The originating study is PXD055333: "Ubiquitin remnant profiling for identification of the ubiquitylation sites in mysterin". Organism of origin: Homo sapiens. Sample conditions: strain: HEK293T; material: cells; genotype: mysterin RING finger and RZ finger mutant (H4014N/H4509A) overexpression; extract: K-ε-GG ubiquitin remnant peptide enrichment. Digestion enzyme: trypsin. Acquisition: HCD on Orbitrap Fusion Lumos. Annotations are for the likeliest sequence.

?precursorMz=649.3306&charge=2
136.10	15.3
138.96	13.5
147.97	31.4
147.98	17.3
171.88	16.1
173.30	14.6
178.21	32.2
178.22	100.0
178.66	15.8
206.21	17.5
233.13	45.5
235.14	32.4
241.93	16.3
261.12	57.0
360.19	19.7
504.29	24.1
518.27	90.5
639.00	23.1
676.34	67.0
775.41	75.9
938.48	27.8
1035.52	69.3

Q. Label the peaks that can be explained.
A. 504.29 -> y3 +SK[GG]R; 676.34 -> y5 +GD; 775.41 -> y6 +V; 938.48 -> y7 +Y; 1035.52 -> y8 +P; 518.27 -> y8^2+; 360.19 -> b3 +YVP; 235.14 -> a2; 233.13 -> int. PY-CO; 261.12 -> int. PY

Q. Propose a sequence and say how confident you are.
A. YVPYVGDSK[GG]R
Posterior probability: 0.99

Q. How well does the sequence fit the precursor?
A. The error is +0.3 ppm, given a calculated m/z of 649.3304.

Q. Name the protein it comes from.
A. Inositol-3-phosphate synthase 1 (ISYNA1, Q9NPH2), residues 385 to 394.